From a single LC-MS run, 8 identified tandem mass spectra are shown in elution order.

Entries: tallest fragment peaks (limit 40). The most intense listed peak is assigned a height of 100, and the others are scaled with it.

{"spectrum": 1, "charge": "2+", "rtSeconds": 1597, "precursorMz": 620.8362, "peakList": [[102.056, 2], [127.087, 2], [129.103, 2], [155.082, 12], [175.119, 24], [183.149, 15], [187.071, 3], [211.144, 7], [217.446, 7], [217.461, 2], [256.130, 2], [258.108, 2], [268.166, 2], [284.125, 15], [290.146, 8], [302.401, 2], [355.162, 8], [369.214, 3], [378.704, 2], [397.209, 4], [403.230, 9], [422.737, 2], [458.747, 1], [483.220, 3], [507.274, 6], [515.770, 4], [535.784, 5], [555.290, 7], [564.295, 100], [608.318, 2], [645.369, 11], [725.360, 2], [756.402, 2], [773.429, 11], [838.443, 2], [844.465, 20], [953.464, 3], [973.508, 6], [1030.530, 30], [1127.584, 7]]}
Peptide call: LPGEAQK(gg)IDR - confident
Calculated monoisotopic mass: 1239.6571 Da
Mass error: +0.6 ppm
Share of listed intensity explained: 91%
Assignments:
102.056  immonium E
127.087  internal PG-CO
155.082  internal PG
175.119  y1+
183.149  a2+
187.071  internal GE
211.144  b2+
258.108  internal GEA
268.166  b3+
284.125  internal PGE
290.146  y2+
355.162  internal PGEA
369.214  a4+
378.704  y5-NH3++
397.209  b4+
403.230  y3+
422.737  y6++
483.220  internal PGEAQ
515.770  y8++
555.290  y9-H2O++
564.295  y9++
645.369  y4+
725.360  internal PGEAQK(gg)
756.402  y5-NH3+
773.429  y5+
838.443  b7+
844.465  y6+
973.508  y7+
1030.530  y8+
1127.584  y9+

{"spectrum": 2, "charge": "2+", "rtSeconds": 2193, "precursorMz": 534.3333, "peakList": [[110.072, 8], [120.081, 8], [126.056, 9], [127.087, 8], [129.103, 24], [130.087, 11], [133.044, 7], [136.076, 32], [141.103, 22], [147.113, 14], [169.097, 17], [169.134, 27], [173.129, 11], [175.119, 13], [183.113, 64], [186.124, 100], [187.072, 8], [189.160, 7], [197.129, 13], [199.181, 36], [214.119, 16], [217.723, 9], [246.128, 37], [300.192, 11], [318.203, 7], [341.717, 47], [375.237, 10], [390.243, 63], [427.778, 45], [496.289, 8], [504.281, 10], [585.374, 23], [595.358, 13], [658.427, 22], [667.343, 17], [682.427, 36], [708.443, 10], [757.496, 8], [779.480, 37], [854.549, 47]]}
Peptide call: NVPVGK(gg)VLK - confident
Calculated monoisotopic mass: 1066.6499 Da
Mass error: +2.0 ppm
Share of listed intensity explained: 35%
Assignments:
129.103  y1-H2O+
130.087  y1-NH3+
147.113  y1+
186.124  a2+
214.119  b2+
427.778  y7++
496.289  internal PVGK(gg)
595.358  internal PVGK(gg)V
658.427  y5+
708.443  internal PVGK(gg)VL
757.496  y6+
854.549  y7+

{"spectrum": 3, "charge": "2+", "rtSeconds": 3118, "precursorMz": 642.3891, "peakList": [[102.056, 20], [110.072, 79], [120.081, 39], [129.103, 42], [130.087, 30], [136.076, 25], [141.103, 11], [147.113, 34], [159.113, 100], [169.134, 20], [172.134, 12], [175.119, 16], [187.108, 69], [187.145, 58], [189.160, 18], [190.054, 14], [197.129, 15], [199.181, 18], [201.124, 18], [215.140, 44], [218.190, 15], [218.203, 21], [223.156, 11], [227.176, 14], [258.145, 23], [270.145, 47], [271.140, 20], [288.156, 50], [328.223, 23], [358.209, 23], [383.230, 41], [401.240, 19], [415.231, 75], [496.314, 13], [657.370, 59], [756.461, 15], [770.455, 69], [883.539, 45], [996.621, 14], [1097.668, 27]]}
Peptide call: SVTLLIK(gg)GPNK - confident
Calculated monoisotopic mass: 1282.7609 Da
Mass error: +2.1 ppm
Share of listed intensity explained: 72%
Assignments:
129.103  y1-H2O+
130.087  y1-NH3+
147.113  y1+
159.113  a2+
187.108  b2+
187.145  internal TL-CO
197.129  internal TL-H2O
199.181  internal LL-CO
201.124  internal VT
215.140  internal TL
227.176  internal LL
270.145  b3-H2O+
288.156  b3+
328.223  internal TLL
358.209  y3+
383.230  b4-H2O+
401.240  b4+
415.231  y4+
496.314  b5-H2O+
657.370  y5+
770.455  y6+
883.539  y7+
996.621  y8+
1097.668  y9+

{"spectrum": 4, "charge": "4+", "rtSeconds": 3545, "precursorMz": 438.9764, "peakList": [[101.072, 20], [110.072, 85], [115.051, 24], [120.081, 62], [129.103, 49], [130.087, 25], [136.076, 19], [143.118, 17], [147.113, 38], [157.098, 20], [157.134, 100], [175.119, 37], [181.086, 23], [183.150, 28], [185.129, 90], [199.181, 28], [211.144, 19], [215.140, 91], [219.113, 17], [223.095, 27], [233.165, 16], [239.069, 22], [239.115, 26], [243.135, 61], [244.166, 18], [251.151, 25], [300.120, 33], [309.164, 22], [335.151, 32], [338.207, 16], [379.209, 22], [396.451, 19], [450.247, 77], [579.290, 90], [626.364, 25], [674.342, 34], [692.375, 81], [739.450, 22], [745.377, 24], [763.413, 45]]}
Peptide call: LPSDPFTHLAPK(gg)C(cam)R - fairly confident
Calculated monoisotopic mass: 1751.8777 Da
Mass error: -0.7 ppm
Share of listed intensity explained: 23%
Assignments:
110.072  immonium H
120.081  immonium F
175.119  y1+
183.150  a2+
211.144  b2+
300.120  internal PSD
335.151  y2+
674.342  y4+
745.377  y5+

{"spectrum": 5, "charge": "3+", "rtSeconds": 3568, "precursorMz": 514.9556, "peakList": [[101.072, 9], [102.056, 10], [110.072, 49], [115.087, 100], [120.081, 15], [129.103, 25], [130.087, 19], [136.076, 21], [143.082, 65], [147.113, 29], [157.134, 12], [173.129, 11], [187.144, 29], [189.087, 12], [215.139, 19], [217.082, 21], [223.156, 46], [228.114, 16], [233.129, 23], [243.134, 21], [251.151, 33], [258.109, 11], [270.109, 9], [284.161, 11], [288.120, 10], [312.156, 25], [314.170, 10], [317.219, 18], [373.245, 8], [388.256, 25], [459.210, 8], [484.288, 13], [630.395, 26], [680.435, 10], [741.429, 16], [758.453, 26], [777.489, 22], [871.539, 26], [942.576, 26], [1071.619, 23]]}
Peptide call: AADTIEALQK(gg)AGIK - confident
Calculated monoisotopic mass: 1541.8413 Da
Mass error: +2.4 ppm
Share of listed intensity explained: 67%
Assignments:
101.072  immonium Q
102.056  immonium E
115.087  a2+
129.103  y1-H2O+
130.087  y1-NH3+
143.082  b2+
147.113  y1+
187.144  internal TI-CO
189.087  internal DT-CO
215.139  internal TI
217.082  internal DT
243.134  internal IE
258.109  b3+
270.109  internal ADT-H2O
288.120  internal ADT
314.170  internal IEA
317.219  y3+
388.256  y4+
459.210  internal DTIE
484.288  internal LQK(gg)
630.395  y5+
741.429  y6-NH3+
758.453  y6+
871.539  y7+
942.576  y8+
1071.619  y9+

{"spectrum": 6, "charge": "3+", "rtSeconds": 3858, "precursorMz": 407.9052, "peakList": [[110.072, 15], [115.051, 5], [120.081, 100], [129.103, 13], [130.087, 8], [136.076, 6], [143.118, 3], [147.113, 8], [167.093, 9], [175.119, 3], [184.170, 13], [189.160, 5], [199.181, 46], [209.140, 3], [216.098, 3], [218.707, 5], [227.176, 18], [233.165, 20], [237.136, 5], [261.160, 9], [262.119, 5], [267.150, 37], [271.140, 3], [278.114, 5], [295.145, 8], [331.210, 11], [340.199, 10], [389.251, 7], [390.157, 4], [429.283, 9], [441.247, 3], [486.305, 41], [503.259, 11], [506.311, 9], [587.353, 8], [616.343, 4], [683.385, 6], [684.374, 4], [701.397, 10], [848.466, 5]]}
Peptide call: ILFFNTPK(gg)K - confident
Calculated monoisotopic mass: 1220.6917 Da
Mass error: +1.7 ppm
Share of listed intensity explained: 74%
Assignments:
120.081  immonium F
129.103  y1-H2O+
130.087  y1-NH3+
147.113  y1+
199.181  a2+
216.098  internal NT
227.176  b2+
233.165  internal LF-CO
261.160  internal LF
262.119  internal FN
267.150  internal FF-CO
295.145  internal FF
340.199  internal PK(gg)
389.251  y2+
441.247  internal TPK(gg)
486.305  y3+
587.353  y4+
683.385  y5-H2O+
684.374  y5-NH3+
701.397  y5+
848.466  y6+

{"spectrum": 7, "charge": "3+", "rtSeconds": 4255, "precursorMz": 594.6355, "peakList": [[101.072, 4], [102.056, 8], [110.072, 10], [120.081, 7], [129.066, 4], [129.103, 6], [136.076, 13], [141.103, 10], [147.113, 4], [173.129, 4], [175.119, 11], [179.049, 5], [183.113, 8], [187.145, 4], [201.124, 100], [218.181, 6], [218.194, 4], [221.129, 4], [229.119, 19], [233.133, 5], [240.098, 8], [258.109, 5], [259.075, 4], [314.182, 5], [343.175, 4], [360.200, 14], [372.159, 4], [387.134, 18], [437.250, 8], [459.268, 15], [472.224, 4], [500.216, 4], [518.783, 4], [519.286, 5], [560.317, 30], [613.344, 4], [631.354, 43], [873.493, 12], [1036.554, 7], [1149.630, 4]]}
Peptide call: DLEQM(ox)LYK(gg)ATVNAR - confident
Calculated monoisotopic mass: 1780.8778 Da
Mass error: +3.9 ppm
Share of listed intensity explained: 74%
Assignments:
101.072  immonium Q
102.056  immonium E
136.076  immonium Y
175.119  y1+
201.124  a2+
229.119  b2+
240.098  internal EQ-H2O
258.109  internal EQ
314.182  internal K(gg)A
343.175  y3-NH3+
360.200  y3+
437.250  y7++
459.268  y4+
518.783  y8++
519.286  y8++ isotope
560.317  y5+
613.344  y6-H2O+
631.354  y6+
873.493  y7+
1036.554  y8+
1149.630  y9+

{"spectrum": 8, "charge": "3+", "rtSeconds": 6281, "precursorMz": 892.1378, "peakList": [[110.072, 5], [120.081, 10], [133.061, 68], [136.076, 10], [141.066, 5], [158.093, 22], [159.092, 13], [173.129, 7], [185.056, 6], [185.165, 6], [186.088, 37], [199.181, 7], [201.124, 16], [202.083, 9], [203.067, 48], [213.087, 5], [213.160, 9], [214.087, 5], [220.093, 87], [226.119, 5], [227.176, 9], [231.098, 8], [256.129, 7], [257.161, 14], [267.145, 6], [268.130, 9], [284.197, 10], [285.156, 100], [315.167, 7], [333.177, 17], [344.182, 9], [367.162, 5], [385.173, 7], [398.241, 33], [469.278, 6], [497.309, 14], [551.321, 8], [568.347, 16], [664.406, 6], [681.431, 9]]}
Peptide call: NAVIVALSSK(gg)SWDVETATELLLSN - fairly confident
Calculated monoisotopic mass: 2673.3861 Da
Mass error: +2.0 ppm
Share of listed intensity explained: 90%
Assignments:
133.061  y1+
158.093  a2+
159.092  immonium W
173.129  internal LS-CO
185.165  internal VI-CO
186.088  b2+
199.181  internal LL-CO
201.124  internal LS
202.083  y2-H2O+
203.067  y2-NH3+
213.087  internal ET-H2O
213.160  internal VI
220.093  y2+
227.176  internal LL
231.098  internal ET
257.161  a3+
267.145  b3-H2O+
268.130  b3-NH3+
284.197  internal AVI
285.156  b3+
315.167  y3-H2O+
333.177  y3+
344.182  internal TEL
398.241  b4+
497.309  b5+
551.321  b6-NH3+
568.347  b6+
664.406  b7-NH3+
681.431  b7+

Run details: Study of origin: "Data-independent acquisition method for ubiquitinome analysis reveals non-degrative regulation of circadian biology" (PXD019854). The origin of the sample is Homo sapiens. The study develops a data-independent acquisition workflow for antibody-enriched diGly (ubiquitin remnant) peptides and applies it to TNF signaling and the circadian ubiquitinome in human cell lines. Sample details: strain: U2OS; material: cells; treatment: MG132 (proteasome inhibitor); dose: 10 µM; time: 4 h; medium: DMEM with 10% fetal bovine serum; extract: diGly (K-ε-GG) antibody enrichment; fraction: pool P2. The proteins underwent trypsin digestion. Precursors were fragmented using HCD; instrument: Q Exactive.